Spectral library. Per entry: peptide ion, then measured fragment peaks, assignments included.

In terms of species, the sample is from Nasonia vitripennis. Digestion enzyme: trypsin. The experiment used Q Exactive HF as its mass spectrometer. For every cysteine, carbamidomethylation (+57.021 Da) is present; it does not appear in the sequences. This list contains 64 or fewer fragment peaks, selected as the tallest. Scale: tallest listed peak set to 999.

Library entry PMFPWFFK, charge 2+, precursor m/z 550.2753
84.045 72
84.081 149 Imm-K-NH3
86.097 701
89.060 38
95.049 17
101.071 21
102.055 77
104.053 43 Imm-M
110.071 58
120.081 588 Imm-F
129.102 270 y1-H2O
130.065 37
130.086 128 y1-NH3
133.086 17
136.075 208
143.118 19
147.112 249 y1
153.102 710
157.133 15
159.090 62 Imm-W
173.128 45
175.119 101
185.164 19
187.144 17
199.180 44
201.105 999 a2
201.122 43
207.111 18
214.897 20
215.138 62
217.133 36 int. FP-CO
221.189 34
229.100 802 b2
235.143 74
243.134 37
245.128 52 int. FP
251.121 41
256.143 72 int. PW-CO
267.149 17 int. FF-CO
276.167 40
284.138 264 int. PW
294.180 165 y2
295.144 20 int. FF
334.152 20 int. WF
362.693 16 y5(2+)
376.168 126 b3
403.210 17
431.206 344 int. FPW
441.248 253 y3
578.277 124 int. FPWF
627.326 119 y4
631.307 17 a5
633.311 16
659.298 33 b5
697.349 35
706.372 18
709.311 38
724.379 566 y5
726.373 51
806.360 34 b6
853.433 52
856.388 16
871.450 363 y6
1002.487 136 y7
Conf.: confident, 99%